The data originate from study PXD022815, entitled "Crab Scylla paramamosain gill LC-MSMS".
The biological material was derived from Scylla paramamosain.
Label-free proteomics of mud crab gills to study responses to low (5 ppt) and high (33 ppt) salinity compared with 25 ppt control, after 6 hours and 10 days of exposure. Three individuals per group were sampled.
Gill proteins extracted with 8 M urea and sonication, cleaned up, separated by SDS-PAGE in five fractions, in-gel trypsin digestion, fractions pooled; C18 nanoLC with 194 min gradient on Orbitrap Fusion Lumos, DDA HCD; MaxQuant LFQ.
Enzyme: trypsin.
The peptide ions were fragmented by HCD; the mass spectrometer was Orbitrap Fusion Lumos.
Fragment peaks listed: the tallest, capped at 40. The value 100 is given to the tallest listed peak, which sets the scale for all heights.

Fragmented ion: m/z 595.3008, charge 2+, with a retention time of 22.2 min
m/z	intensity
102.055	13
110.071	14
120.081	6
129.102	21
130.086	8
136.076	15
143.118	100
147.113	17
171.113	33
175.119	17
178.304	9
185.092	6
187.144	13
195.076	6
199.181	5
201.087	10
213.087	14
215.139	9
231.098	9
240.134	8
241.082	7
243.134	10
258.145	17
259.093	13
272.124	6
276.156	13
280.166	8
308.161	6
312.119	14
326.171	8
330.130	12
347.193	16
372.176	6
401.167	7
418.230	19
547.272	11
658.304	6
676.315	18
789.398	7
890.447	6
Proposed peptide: AVETIEEAAEK - 99%
Mods: none
Calculated monoisotopic mass: 1188.5874 Da
Intensity explained: 80%
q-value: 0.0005
Protein: Uncharacterized protein (O3P69_007144, A0AAW0V482)
Species: Scylla paramamosain
Precursor neutral mass: 1188.587 Da
Explained peaks:
102.055	13	imm E
110.071	14	n/a
120.081	6	n/a
129.102	21	y1-H2O
130.086	8	y1-NH3
136.076	15	n/a
143.118	100	a2
147.113	17	y1
171.113	33	b2
175.119	17	n/a
178.304	9	n/a
185.092	6	n/a
187.144	13	int TI-CO
195.076	6	n/a
199.181	5	n/a
201.087	10	int EA
213.087	14	int ET-H2O
215.139	9	int TI
231.098	9	int ET
240.134	8	n/a
241.082	7	int EE-H2O
243.134	10	int IE
258.145	17	y2-H2O
259.093	13	int EE
272.124	6	int EAA
276.156	13	y2
280.166	8	n/a
308.161	6	n/a
312.119	14	int EEA-H2O
326.171	8	n/a
330.130	12	int EEA
347.193	16	y3
372.176	6	int IEE
401.167	7	int EEAA
418.230	19	y4
547.272	11	y5
658.304	6	y6-H2O
676.315	18	y6
789.398	7	y7
890.447	6	y8